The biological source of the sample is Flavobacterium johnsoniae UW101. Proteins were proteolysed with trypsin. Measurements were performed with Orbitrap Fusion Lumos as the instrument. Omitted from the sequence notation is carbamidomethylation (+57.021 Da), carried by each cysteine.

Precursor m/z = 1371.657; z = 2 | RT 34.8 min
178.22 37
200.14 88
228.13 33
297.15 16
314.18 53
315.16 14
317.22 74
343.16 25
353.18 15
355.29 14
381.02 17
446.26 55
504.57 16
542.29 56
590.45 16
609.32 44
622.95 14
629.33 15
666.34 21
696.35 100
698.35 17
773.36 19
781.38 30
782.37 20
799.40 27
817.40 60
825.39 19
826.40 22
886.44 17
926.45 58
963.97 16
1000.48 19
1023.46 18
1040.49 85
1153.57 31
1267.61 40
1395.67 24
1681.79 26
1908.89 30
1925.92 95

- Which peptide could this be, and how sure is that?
  AKNIDSSTPFGTQQNLNTESYEGIK - confident, 99%

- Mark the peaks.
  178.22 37 n/a
200.14 88 b2
228.13 33 NI internal
297.15 16 b3-17
314.18 53 b3
315.16 14 n/a
317.22 74 y3
343.16 25 NID internal
353.18 15 n/a
355.29 14 n/a
381.02 17 n/a
446.26 55 y4
504.57 16 n/a
542.29 56 b5
590.45 16 n/a
609.32 44 y5
622.95 14 n/a
629.33 15 b6
666.34 21 n/a
696.35 100 y6
698.35 17 n/a
773.36 19 n/a
781.38 30 n/a
782.37 20 n/a
799.40 27 b8-18
817.40 60 b8
825.39 19 y7
826.40 22 n/a
886.44 17 n/a
926.45 58 y8
963.97 16 n/a
1000.48 19 n/a
1023.46 18 y9-17
1040.49 85 y9
1153.57 31 y10
1267.61 40 y11
1395.67 24 y12
1681.79 26 y15
1908.89 30 y17-17
1925.92 95 y17

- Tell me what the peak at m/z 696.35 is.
  m/z 696.35: y6, the last 6 residues (SYEGIK), charge 1+.

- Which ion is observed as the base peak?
  The peak at m/z 696.35 is assigned to y6, which represents the last 6 residues (SYEGIK), charge 1+.

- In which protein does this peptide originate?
  Ferredoxin-dependent glutamate synthase (Fjoh_2409, A5FH79), residues 98 to 122.

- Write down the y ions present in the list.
  y3, y4, y5, y6, y7, y8, y9, y10, y11, y12, y15 and y17.